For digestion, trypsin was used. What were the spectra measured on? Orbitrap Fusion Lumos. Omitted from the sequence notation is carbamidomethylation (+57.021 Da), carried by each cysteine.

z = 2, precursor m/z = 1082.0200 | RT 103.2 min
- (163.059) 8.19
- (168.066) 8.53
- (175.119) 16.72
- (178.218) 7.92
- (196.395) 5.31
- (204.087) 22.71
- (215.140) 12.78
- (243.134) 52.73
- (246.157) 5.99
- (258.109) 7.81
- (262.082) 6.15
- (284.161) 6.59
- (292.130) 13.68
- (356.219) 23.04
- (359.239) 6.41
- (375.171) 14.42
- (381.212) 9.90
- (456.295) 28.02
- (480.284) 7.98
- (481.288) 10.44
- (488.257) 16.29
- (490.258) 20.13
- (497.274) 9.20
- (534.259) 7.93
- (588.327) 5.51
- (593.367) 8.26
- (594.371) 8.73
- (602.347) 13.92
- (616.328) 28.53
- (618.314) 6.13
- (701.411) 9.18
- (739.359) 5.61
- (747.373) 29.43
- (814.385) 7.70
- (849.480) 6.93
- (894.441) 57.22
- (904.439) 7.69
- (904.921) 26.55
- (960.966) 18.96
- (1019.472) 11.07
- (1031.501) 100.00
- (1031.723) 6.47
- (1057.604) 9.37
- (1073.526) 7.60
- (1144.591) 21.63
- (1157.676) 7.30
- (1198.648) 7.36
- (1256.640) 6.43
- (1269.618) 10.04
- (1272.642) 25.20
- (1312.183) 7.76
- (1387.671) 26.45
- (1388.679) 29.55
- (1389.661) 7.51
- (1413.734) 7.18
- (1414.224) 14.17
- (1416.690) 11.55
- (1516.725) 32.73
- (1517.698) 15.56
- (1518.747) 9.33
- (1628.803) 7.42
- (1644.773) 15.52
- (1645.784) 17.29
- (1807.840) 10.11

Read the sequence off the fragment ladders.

The precursor has m/z 1082.0200 and charge 2+, which gives a neutral mass of 2162.025 Da.

y series, C-terminal end first, starting from the mass of water plus a proton (19.018):
y1 175.119: +156.101 = R
y2 246.157: +71.038 = A
y3 359.239: +113.082 = L/I
y4 456.295: +97.056 = P
y5 616.328: +160.033 = C(+57.02)
y6 747.373: +131.045 = M
y7 894.441: +147.068 = F
y8 1031.501: +137.060 = H
y9 1144.591: +113.090 = L/I
y10 1272.642: +128.051 = Q
y11 1387.671: +115.029 = D
y12 1516.725: +129.054 = E
y13 1644.773: +128.048 = Q
y14 1807.840: +163.067 = Y
MH+ minus the last y ion: 355.19 = a stretch of undetermined residues

b ladder from the N-terminus, baseline proton = 1.007:
b2 243.134: +242.127 = tentatively E + L/I, or K + N, order unknown
b3 356.219: +113.085 = L/I
b(n) 1019.472: +663.253 = a stretch of undetermined residues
b(n) 1269.618: +250.146 = tentatively H + L/I, order unknown
b(n) 1416.690: +147.072 = F

Together the steps give [gap 242.127]LYQEDQLHFMCPLAR, with each open stretch written as its mass. L is written for L/I.

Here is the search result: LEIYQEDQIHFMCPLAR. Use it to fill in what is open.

242.127: LE, 242.127 by calculation
The peptide's calculated mass is 2162.029 Da.

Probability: 99%
Peak annotations: 175.119: y1 | 215.140: a2 | 243.134: b2 | 246.157: y2 | 258.109: internal QE | 292.130: internal YQ | 356.219: b3 | 359.239: y3 | 456.295: y4 | 534.259: internal EIYQ | 616.328: y5 | 747.373: y6 | 814.385: y13-17^2 | 894.441: y7 | 960.966: y15^2 | 1019.472: b8 | 1031.501: y8 | 1073.526: p-17^2 | 1144.591: y9 | 1269.618: b10 | 1272.642: y10 | 1387.671: y11 | 1388.679: y11 M+1 | 1416.690: b11 | 1516.725: y12 | 1644.773: y13 | 1645.784: y13 M+1 | 1807.840: y14